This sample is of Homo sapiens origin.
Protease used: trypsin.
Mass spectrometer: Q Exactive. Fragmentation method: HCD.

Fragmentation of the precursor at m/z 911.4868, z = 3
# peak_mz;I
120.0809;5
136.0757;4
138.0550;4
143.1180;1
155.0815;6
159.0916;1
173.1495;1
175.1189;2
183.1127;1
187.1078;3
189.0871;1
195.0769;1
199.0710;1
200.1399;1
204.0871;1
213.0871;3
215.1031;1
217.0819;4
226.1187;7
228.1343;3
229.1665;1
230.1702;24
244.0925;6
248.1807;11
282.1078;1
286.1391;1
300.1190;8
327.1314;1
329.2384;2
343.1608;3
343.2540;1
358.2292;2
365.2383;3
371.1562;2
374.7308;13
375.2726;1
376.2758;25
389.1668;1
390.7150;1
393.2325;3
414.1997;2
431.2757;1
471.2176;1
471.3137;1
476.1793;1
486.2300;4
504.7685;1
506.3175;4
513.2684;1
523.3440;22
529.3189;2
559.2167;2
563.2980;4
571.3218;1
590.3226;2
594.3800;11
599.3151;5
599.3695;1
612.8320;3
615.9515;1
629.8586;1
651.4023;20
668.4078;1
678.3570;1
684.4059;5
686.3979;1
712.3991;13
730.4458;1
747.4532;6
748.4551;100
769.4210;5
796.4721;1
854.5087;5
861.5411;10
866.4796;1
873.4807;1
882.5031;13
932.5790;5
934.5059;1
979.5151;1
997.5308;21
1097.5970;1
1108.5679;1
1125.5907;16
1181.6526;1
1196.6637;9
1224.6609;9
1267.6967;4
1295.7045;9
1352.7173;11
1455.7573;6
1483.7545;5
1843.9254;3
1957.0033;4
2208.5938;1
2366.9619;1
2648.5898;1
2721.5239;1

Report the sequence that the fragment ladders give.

The precursor has m/z 911.4868 and charge 3+, which gives a neutral mass of 2731.439 Da.

From the C-terminus, the y series, with water plus one proton (19.018) as its origin:
y1 376.2758: +357.2580 = K(+229.16)
y2 523.3440: +147.0682 = F
y3 594.3800: +71.0360 = A
y4 651.4023: +57.0223 = G
y5 748.4551: +97.0528 = P
y6 861.5411: +113.0860 = L/I
y7 932.5790: +71.0379 = A
MH+ - last y ion: 1799.87 = residues not identified by this step

b series | from N-terminus | start H+ (1.007):
b2 215.1031: +214.0958 = perhaps D + V (order unknown)
b4 486.2300: +271.1269 = perhaps D + R (order unknown)
b5 599.3151: +113.0851 = L/I
b6 712.3991: +113.0840 = L/I
b7 769.4210: +57.0219 = G
b8 882.5031: +113.0821 = L/I
b9 997.5308: +115.0277 = D
b10 1125.5907: +128.0599 = Q
b11 1224.6609: +99.0702 = V
b12 1295.7045: +71.0436 = A
b13 1352.7173: +57.0128 = G
b14 1483.7545: +131.0372 = M

Between the cleavages of b 1483.7545 and y 932.5790, by the precursor mass: 317.12 = perhaps M + W (order unknown)

Combined: [214.0958 Da][271.1269 Da]LLGLDQVAGM[317.12 Da]ALPGAFK[+229.1629]. These steps give only the mass of each gap. Mass does not tell L from I, so L stands for either.

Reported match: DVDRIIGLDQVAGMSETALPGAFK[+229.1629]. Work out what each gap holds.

Gap 214.0958 -> DV (214.095)
Gap 271.1269 -> DR (271.128)
Gap 317.12 -> SET (317.122)
Calculated mass 2731.442 Da; observed 2731.439 Da.

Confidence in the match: 0.99
Fragment ions:
376.2758 → y1
523.3440 → y2
594.3800 → y3
651.4023 → y4
748.4551 → y5
374.7308 → y5²⁺
861.5411 → y6
431.2757 → y6²⁺
932.5790 → y7
215.1031 → b2
486.2300 → b4
599.3151 → b5
712.3991 → b6
769.4210 → b7
882.5031 → b8
997.5308 → b9
1125.5907 → b10
563.2980 → b10²⁺
1224.6609 → b11
612.8320 → b11²⁺
1295.7045 → b12
1352.7173 → b13
1483.7545 → b14
506.3175 → y2-NH3
979.5151 → b9-H2O
1108.5679 → b10-NH3
187.1078 → a2
571.3218 → a5
684.4059 → a6
854.5087 → a8
1097.5970 → a10
1196.6637 → a11
1267.6967 → a12
1455.7573 → a14
155.0815 → internal-PG
189.0871 → internal-SE-CO
199.0710 → internal-SE-H2O
200.1399 → internal-QV-CO
217.0819 → internal-SE
226.1187 → internal-PGA
228.1343 → internal-QV
244.0925 → internal-DQ
286.1391 → internal-GLD
343.1608 → internal-DQV
389.1668 → internal-SETA
414.1997 → internal-GLDQ
120.0809 → imm(F)
230.1702 → whole tag